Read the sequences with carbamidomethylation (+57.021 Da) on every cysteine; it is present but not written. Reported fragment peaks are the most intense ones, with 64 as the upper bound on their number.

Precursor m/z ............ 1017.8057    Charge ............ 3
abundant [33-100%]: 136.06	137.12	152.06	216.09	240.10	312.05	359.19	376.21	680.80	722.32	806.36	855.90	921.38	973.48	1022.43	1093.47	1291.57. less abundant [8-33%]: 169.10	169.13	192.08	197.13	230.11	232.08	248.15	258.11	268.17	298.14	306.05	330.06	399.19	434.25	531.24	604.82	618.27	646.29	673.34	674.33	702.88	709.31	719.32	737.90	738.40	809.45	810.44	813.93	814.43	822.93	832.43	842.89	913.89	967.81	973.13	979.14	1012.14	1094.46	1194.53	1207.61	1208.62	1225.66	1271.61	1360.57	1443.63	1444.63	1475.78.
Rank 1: unknown
Neutral mass: 3050.395 Da

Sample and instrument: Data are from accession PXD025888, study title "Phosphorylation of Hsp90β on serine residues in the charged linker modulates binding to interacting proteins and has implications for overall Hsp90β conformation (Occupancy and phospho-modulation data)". Sample organism: Homo sapiens. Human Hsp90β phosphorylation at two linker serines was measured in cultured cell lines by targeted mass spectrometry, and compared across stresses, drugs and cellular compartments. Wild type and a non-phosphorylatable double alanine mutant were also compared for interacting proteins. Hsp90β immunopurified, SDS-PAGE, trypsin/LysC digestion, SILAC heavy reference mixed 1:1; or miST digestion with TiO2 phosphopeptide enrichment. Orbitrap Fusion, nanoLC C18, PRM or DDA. Spectrometer: Orbitrap Fusion.